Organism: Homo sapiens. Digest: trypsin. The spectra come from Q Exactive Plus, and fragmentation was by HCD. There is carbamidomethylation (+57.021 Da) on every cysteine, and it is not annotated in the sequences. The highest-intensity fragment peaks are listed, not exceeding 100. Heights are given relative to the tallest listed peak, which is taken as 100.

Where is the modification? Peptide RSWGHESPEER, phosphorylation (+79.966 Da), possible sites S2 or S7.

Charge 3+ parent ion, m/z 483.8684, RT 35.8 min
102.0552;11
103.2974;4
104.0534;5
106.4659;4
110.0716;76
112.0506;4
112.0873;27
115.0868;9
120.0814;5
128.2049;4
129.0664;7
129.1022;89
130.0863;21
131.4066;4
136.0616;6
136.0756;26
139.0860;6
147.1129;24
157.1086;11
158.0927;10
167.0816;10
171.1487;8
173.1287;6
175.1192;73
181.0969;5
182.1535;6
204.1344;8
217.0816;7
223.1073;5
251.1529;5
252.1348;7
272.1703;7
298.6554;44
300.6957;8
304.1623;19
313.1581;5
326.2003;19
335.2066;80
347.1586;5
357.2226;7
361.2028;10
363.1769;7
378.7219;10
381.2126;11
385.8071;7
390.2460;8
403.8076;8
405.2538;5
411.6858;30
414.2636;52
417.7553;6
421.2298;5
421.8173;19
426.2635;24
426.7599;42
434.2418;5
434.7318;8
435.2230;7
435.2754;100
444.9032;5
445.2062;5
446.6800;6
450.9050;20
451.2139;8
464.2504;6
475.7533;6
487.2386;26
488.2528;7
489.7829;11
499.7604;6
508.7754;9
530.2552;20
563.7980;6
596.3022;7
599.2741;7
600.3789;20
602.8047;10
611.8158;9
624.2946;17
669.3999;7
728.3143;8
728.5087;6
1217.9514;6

The modification is located at S7, i.e. RSWGHES[Phospho]PEER. The fragment evidence, b4 at 487.2386 and b5 at 624.2946, agrees with S7 but not with S2.

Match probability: 99%
Assigned peaks: E immonium (102.0552); H immonium (110.0716); R-NH3 immonium (112.0873); y1-H2O (157.1086); y1-NH3 (158.0927); y1 (175.1192); y2 (304.1623); b7-H3PO4(2+) (411.6858); precursor-H3PO4(3+) (451.2139); b4 (487.2386); y4 (530.2552); a5 (596.3022); y5-H3PO4 (599.2741); b5 (624.2946); y6-H3PO4 (728.3143)